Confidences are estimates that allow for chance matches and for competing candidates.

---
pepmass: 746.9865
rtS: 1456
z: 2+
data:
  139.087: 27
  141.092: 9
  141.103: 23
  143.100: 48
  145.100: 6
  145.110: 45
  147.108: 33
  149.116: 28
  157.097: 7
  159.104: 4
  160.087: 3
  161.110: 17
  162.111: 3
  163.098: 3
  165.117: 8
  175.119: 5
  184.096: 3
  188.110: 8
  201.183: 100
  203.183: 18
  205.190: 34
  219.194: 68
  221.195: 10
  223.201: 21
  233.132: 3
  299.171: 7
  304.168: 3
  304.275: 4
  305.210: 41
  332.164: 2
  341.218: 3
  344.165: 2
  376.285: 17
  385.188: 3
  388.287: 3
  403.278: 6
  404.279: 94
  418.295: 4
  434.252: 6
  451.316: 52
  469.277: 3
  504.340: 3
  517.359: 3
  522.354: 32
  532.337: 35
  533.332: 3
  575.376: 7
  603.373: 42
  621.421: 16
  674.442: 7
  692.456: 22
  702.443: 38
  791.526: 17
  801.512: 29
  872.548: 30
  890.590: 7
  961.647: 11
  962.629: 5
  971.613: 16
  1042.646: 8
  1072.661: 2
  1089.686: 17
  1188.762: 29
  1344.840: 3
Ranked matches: {"(+304.21)-VQAVVAVAK(+304.21)": "99%"}
Modifications: an iTRAQ 8-plex tag on the N-terminus and an iTRAQ 8-plex tag on K9; Matched intensity: 47%; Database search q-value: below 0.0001; Order not fixed by the main ion series: none
Peak identities: internal QAV (299.171) | cleaved tag (305.210) | internal AVVA (341.218) | a1+ (376.285) | b1+ (404.279) | y1+ (451.316) | a2+ (504.340) | y2+ (522.354) | b2+ (532.337) | a3+ (575.376) | b3+ (603.373) | y3+ (621.421) | y4-H2O+ (674.442) | y4+ (692.456) | b4+ (702.443) | y5+ (791.526) | b5+ (801.512) | b6+ (872.548) | y6+ (890.590) | b7+ (971.613) | b8+ (1042.646) | y8-NH3+ (1072.661) | y8+ (1089.686)

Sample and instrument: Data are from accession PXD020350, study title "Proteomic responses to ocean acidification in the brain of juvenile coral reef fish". The biological material was derived from Acanthochromis polyacanthus. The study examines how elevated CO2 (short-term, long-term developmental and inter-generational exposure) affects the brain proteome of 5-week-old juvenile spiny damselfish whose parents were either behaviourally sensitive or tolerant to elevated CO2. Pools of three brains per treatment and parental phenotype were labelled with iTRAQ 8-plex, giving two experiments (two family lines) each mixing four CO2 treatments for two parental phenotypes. Experimental condition: material: whole brain; time: juvenile, 5 weeks old; extract: protein, tryptic peptides, SCX fractionated; mixed channels: control and elevated CO2 (short-term, long-term, inter-generational) for sensitive and tolerant parental phenotypes. Proteolysis: trypsin. The spectra were recorded on Q Exactive HF.